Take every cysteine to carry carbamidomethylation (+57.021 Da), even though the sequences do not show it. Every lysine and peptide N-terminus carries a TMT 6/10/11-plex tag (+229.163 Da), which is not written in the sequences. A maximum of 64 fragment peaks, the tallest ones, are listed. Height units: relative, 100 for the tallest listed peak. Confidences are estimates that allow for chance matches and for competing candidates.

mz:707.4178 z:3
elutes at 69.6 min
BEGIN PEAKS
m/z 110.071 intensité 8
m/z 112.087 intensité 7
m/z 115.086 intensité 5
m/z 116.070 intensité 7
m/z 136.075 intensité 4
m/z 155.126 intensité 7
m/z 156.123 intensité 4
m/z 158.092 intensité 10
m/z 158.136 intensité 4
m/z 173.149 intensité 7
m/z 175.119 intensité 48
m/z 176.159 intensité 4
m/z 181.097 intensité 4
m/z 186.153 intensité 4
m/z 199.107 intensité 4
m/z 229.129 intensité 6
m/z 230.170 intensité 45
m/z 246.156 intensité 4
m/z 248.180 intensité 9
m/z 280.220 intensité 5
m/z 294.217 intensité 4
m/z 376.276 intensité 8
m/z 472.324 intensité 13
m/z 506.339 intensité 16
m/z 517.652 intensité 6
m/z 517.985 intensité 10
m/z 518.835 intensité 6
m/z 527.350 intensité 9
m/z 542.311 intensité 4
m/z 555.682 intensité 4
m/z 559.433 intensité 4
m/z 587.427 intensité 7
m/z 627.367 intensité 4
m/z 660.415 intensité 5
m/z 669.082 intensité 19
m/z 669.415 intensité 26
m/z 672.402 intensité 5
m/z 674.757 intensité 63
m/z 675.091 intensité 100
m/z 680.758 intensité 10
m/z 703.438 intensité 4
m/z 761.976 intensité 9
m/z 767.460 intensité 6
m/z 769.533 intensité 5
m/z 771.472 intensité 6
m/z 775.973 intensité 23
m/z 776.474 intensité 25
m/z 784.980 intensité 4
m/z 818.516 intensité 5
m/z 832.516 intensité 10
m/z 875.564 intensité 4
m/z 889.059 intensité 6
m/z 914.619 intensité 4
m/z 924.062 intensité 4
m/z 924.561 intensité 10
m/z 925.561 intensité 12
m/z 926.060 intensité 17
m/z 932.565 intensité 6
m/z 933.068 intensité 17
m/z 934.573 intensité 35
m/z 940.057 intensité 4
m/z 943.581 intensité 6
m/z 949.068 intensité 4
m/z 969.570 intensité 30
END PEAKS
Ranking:
- KLS[+79.9663]QRPTVAELLAR (confident)
Chemical formula: C85[13C]8H165N24[15N]2O27P
Precursor error: +1.5 ppm
Matched intensity: 56%
Cleavages seen: 8 of 13
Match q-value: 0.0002
Species: Homo sapiens
Measured neutral mass: 2119.232 Da
Peak identities: 112.087 -> Imm-R-NH3; 158.092 -> y1-NH3; 175.119 -> y1; 229.129 -> y2-NH3; 230.170 -> cleaved tag; 246.156 -> y2; 294.217 -> b1++; 472.324 -> y4; 527.350 -> b5-H3PO4++; 559.433 -> a1; 587.427 -> b1; 627.367 -> y11++; 672.402 -> y6; 674.757 -> precursor-H3PO4+++; 675.091 -> precursor-H3PO4+++ M+1; 769.533 -> b3-H3PO4; 771.472 -> y7; 775.973 -> b10-H3PO4++; 776.474 -> b10-H3PO4++ M+1; 832.516 -> b11-H3PO4++; 889.059 -> b12-H3PO4++; 969.570 -> y9

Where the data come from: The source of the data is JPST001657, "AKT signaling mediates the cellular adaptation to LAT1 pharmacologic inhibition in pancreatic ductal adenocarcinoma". Derived from Homo sapiens. The sample was digested using trypsin. Recorded on Q Exactive.